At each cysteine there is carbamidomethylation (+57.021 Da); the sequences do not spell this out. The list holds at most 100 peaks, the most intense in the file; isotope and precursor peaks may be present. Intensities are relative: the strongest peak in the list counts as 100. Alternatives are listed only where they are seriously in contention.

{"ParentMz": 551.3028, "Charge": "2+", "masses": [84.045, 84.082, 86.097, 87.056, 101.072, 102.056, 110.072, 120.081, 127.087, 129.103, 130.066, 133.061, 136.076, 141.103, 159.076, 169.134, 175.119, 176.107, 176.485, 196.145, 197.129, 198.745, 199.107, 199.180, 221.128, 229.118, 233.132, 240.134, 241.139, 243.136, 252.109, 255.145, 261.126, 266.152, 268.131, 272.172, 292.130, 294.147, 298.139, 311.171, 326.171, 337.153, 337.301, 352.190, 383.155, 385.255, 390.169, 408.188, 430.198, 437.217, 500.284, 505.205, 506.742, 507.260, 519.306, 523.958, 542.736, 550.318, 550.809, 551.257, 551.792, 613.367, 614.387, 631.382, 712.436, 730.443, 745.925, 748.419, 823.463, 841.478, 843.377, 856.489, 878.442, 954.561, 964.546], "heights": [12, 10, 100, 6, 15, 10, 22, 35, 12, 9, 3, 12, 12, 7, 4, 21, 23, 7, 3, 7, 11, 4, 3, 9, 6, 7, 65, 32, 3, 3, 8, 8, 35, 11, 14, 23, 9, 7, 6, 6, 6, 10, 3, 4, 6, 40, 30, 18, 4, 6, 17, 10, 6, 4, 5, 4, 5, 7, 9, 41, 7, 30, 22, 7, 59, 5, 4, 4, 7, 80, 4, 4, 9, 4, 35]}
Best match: M[Oxidation]LEVLDIPR 99%
Modified residues: oxidation on M1 | Bond coverage: 8 of 8 | From protein: Glycerol kinase 2 (glpK2, Q51390) | Residues: 207-215 | Protein's organism: Pseudomonas aeruginosa | Measured neutral mass: 1100.591 Da | Order not fixed by the main ion series: none
Fragment ions: 84.045 = imm(E-H2O), 86.097 = imm(L/I), 102.056 = imm(E), 175.119 = y1, 197.129 = b2-CH4SO, 229.118 = int(EV), 233.132 = a2, 243.136 = int(LE), 255.145 = y2-NH3, 261.126 = b2, 272.172 = y2, 326.171 = b3-CH4SO, 385.255 = y3, 390.169 = b3, 500.284 = y4, 519.306 = precursor-CH4SO^2+, 613.367 = y5, 712.436 = y6, 823.463 = y7-H2O, 841.478 = y7, 954.561 = y8

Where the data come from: Source species: Pseudomonas aeruginosa BWHPSA046. Sample conditions: strain: PAO1; material: total cell lysate; extract: streptavidin enrichment of desthiobiotin-clicked proteins. Protease for the digest: trypsin. The peptides were measured on Q Exactive Plus. Charge deconvolution was applied to those fragments whose charge was readable.